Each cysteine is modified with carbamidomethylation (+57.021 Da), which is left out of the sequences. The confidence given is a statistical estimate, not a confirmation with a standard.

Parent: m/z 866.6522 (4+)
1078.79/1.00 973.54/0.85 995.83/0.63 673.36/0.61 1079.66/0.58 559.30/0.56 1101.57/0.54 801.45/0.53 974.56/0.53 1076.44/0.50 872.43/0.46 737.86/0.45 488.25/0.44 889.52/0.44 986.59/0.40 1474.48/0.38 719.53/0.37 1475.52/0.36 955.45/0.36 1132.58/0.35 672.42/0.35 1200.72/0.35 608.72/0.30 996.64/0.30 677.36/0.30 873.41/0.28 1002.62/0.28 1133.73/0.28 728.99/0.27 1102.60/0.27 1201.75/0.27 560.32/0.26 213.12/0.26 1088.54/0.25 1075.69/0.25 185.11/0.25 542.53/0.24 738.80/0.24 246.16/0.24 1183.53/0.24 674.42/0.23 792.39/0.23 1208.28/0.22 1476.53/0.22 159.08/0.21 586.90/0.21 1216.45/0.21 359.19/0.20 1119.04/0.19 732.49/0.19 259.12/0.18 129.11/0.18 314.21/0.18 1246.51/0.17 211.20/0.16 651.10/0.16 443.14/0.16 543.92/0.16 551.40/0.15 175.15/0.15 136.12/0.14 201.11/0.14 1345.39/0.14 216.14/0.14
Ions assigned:
175.15 y1 +R
246.16 y2 +A
359.19 y3 +I
488.25 y4 +E
559.30 y5 +A
672.42 y6 +I
801.45 y7 +E
872.43 y8 +A
973.54 y9 +T
1101.57 y10 +Q
551.40 y10++
1200.72 y11 +V
889.52 y16++
995.83 y18++ +PD
216.14 b2 +SQ
1216.45 b11
608.72 b11++
1345.39 b12 +E
673.36 b12++
1474.48 b13 +E
737.86 b13++
1002.62 b18++
1132.58 b20++ +FI
1183.53 y11-NH3
1246.51 y22++ or b22++
136.12 Imm-Y
560.32 y5 13C
873.41 y8 13C
974.56 y9 13C
1102.60 y10 13C
1201.75 y11 13C
1475.52 b13 13C
Top candidate: SQGPRDTDDDEEEPDPYGFIVQTAEIAEIAR (99%)
Mods: none; Theoretical neutral mass: 3462.5699 Da; Intensity explained: 56%; Backbone bonds with an ion: 17 of 30; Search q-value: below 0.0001; Precursor neutral mass: 3462.580 Da; Order not shown by the fragments: S1-Q2, G3-E11, P14-D15, P16-G18, F19-I20

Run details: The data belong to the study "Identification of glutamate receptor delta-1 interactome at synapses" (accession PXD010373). The sample originates from Mus musculus. Sample details: strain: Swiss; material: brain synaptic membrane fraction; time: postnatal day 15; extract: immunoprecipitation, on-bead tryptic digest. Peptides were generated by digestion with trypsin. Run on Orbitrap Fusion Lumos, fragmented with HCD. Fragment m/z values are accurate only to about 0.5.